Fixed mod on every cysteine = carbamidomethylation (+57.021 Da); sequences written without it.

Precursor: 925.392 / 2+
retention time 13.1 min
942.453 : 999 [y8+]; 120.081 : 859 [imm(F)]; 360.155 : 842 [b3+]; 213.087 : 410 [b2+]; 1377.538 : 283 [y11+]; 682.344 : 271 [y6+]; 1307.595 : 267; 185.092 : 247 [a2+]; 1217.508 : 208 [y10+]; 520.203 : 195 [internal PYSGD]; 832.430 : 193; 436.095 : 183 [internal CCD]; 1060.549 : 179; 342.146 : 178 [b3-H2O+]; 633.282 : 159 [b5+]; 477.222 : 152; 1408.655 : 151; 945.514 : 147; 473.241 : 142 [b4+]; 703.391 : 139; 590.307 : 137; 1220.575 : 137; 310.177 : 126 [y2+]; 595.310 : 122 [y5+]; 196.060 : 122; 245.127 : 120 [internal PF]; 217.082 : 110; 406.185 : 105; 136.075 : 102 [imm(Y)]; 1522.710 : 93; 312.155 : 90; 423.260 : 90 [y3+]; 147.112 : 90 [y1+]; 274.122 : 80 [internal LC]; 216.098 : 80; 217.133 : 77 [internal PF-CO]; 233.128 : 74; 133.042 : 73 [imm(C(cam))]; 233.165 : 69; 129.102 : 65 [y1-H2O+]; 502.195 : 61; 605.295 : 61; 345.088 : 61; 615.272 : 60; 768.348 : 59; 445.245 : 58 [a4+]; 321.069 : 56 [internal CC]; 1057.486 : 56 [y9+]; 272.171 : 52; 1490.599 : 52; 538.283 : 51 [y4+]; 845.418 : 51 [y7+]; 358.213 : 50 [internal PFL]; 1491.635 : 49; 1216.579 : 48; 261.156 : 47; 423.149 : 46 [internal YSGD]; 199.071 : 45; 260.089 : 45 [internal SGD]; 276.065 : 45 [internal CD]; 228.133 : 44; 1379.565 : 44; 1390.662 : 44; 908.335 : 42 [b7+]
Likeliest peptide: DPFLCCDPYSGDLYK - 50%; else DPFLCCDPYSGDIYK - 50%
The I/L forms fit the peaks equally well.
Measured neutral mass: 1848.769 Da

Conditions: The proteins underwent trypsin digestion. Acquisition instrument: Orbitrap Fusion Lumos.